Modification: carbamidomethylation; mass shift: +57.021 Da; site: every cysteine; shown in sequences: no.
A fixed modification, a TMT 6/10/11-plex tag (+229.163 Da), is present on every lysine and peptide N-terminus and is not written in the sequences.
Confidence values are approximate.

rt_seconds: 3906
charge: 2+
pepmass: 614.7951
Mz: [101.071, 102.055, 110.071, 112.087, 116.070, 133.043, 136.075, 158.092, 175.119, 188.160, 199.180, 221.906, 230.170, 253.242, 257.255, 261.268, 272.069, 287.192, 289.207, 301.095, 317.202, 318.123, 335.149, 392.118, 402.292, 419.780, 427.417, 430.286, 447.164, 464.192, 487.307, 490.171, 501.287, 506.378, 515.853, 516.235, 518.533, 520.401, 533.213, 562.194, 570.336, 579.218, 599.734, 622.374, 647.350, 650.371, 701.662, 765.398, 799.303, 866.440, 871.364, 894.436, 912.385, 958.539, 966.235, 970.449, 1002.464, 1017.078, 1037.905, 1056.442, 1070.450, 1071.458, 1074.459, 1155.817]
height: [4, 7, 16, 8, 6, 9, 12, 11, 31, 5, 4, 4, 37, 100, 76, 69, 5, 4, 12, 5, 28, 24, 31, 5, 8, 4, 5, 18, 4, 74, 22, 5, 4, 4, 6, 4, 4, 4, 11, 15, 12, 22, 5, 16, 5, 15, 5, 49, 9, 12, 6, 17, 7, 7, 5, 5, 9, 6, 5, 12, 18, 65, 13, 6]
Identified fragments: 175.119: y1 | 335.149: y2 | 464.192: y3 | 579.218: y4 | 799.303: y6 | 912.385: y7 | 317.202: b1 | 430.286: b2 | 487.307: b3 | 650.371: b4 | 765.398: b5 | 894.436: b6 | 158.092: y1-17 | 318.123: y2-17 | 447.164: y3-17 | 562.194: y4-17 | 289.207: a1 | 402.292: a2 | 622.374: a4 | 866.440: a6 | 102.055: immonium E | 112.087: immonium R-17 | 133.043: immonium C(cam) | 136.075: immonium Y | 230.170: whole tag
Leading candidate: SIGYN[Deamidated]ECR (99%)
Elemental formula: C48[13C]4H82N13[15N]O18S; Mass error: -0.0 ppm; Source protein: Uncharacterized protein (MGAL_10B061575, A0A8B6EA84); Location: 304-311; Measured neutral mass: 1227.576 Da

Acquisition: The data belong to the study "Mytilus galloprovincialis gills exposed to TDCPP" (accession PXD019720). Organism: Mytilus galloprovincialis. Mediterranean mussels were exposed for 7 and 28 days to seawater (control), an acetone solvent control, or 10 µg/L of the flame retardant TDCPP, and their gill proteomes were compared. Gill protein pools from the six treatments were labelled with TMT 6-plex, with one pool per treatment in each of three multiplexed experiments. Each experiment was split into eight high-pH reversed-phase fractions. Sample conditions: run type: fraction series; material: gills; mixed conditions: control, solvent control (acetone) and TDCPP 10 µg/L at 7 and 28 days; extract: high pH reversed-phase peptide fraction; fraction: fraction 1. Digestion protease: trypsin. Instrument: LTQ Orbitrap Elite.